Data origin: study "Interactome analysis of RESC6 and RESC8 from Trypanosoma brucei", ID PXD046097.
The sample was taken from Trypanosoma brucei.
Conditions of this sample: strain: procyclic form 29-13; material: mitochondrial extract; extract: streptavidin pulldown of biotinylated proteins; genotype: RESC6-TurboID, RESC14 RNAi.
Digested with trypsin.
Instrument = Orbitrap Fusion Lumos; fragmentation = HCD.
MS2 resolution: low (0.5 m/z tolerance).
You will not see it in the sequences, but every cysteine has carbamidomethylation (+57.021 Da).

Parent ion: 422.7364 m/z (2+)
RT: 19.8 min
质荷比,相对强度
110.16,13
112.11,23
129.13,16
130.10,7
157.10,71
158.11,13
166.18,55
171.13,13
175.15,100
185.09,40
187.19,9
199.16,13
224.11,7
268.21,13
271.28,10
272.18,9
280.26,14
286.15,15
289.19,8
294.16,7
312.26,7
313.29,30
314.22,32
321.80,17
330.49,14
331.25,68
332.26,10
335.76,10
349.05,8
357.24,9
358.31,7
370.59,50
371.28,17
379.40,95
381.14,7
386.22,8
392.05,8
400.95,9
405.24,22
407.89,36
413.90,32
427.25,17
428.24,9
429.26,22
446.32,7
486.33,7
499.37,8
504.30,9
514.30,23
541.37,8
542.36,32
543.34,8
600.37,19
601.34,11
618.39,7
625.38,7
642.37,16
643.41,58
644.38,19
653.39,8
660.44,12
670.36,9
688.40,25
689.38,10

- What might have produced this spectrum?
  1. SPTIDRR 99%

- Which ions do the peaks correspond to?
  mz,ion
157.10,a2 or y1-H2O
175.15,y1
185.09,b2
268.21,b3-H2O
280.26,y4 2+
286.15,b3
313.29,y2-H2O
331.25,y2
379.40,y6 2+
381.14,b4-H2O
413.90,precursor-H2O 2+
429.26,y3-NH3
446.32,y3
486.33,a5
514.30,b5
541.37,y4-H2O
642.37,y5-H2O or a6
653.39,b6-NH3
660.44,y5
670.36,b6

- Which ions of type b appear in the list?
  b2, b3, b5 and b6.

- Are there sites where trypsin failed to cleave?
  Total missed: 1 (after R6).

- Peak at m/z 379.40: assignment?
  Ion: y6 2+. m/z: 379.40. Corresponds to the last 6 residues (PTIDRR), charge 2+.